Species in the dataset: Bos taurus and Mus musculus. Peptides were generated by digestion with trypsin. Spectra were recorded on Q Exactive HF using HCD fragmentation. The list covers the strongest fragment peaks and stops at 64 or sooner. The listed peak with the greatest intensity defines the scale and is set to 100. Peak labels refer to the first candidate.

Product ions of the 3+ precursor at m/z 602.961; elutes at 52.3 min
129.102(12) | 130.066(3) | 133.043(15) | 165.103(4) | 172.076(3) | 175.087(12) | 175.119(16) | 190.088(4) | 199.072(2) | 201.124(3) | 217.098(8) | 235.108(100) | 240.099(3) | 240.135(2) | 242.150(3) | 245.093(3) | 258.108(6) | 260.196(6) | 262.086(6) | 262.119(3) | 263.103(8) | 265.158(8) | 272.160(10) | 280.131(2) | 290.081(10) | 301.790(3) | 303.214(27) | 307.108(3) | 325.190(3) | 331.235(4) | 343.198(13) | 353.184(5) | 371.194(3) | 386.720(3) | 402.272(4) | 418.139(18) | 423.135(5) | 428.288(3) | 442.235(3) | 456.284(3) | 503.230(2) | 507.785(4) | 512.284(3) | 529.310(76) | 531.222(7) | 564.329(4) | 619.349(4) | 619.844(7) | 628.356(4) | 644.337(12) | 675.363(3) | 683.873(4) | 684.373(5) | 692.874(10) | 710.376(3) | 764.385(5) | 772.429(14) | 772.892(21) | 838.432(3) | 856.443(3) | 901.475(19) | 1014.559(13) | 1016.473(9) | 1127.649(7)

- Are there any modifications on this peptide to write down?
  Yes. Present: carbamidomethylation on C3.

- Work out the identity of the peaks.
  133.043 = immonium C(cam), 175.119 = y1, 235.108 = a2, 240.099 = int EQ-H2O, 242.150 = int QL, 245.093 = b2-H2O, 258.108 = int EQ, 262.086 = int C(cam)E-CO, 263.103 = b2, 265.158 = y4^2, 290.081 = int C(cam)E, 303.214 = y2, 353.184 = int EQL-H2O, 371.194 = int EQL, 386.720 = y6^2, 418.139 = int C(cam)EQ, 423.135 = b3, 442.235 = y7-H2O^2, 507.785 = y8^2, 512.284 = y4-NH3, 529.310 = y4, 531.222 = int C(cam)EQL, 564.329 = y9^2, 619.349 = y10-H2O^2, 619.844 = y10-NH3^2, 628.356 = y10^2, 644.337 = y5, 683.873 = y11-H2O^2, 684.373 = y11-H2O^2 13C, 692.874 = y11^2, 764.385 = y12-NH3^2, 772.429 = y6, 772.892 = y12^2, 901.475 = y7, 1014.559 = y8, 1127.649 = y9

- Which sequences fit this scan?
  DFC(cam)EQLLEKDPEKR, probability 0.99

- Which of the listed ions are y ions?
  y1, y2, y4, y5, y6, y7, y8, y9, y10, y11 and y12.